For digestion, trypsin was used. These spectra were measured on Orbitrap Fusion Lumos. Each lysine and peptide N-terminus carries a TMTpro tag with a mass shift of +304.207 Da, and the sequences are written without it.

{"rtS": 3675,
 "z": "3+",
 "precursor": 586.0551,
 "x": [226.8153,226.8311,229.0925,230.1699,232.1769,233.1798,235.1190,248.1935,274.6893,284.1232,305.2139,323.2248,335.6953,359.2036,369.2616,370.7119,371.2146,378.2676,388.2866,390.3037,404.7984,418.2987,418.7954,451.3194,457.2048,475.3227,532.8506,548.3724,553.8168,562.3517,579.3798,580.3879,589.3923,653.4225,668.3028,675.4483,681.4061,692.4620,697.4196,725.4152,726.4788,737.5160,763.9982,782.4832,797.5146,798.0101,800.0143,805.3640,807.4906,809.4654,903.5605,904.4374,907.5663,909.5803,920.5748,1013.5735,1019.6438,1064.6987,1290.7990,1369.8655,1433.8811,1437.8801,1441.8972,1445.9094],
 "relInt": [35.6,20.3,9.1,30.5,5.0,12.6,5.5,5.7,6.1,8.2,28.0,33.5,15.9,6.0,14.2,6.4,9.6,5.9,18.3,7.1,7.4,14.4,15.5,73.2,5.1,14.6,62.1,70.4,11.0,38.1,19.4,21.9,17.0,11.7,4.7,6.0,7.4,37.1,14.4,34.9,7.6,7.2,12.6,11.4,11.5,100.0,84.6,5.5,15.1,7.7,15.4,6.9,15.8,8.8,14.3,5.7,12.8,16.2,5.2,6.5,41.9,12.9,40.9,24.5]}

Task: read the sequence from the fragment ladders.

The neutral mass is 1755.143 Da for the 3+ precursor at m/z 586.0551.

y series read C-terminus first; origin at water plus a proton (19.018):
y1 451.3194: +432.3016 = K(+304.21)
y2 579.3798: +128.0604 = Q
y3 692.4620: +113.0822 = L/I
y4 807.4906: +115.0286 = D
y5 920.5748: +113.0842 = L/I
y6 1019.6438: +99.0690 = V
Gap between the last y ion and the whole peptide (MH+): 736.51 = K(+304.21) with the terminal +304.21

Reading the b ions from the N-terminus, with a proton (1.007) as the start:
b1 737.5160: +736.5087 = K(+304.21) with the terminal +304.21
b 1064.6987: +327.1827 = a gap that this step does not resolve
Taking water and the last b ion from MH+ leaves 673.44 = a gap that this step does not resolve

KVLDLQK, calculated mass 1755.144 Da, is the peptide that was matched. Caveat: nothing in these steps tells L from I.

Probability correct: 0.99
Peak labels: 305.2139 is tag ion | 369.2616 is b1^2+ | 418.7954 is b2^2+ | 451.3194 is y1 | 532.8506 is b4^2+ | 562.3517 is y2-NH3 | 579.3798 is y2 | 589.3923 is b5^2+ | 653.4225 is b6^2+ | 692.4620 is y3 | 737.5160 is b1 | 807.4906 is y4 | 920.5748 is y5 | 1019.6438 is y6 | 1064.6987 is b4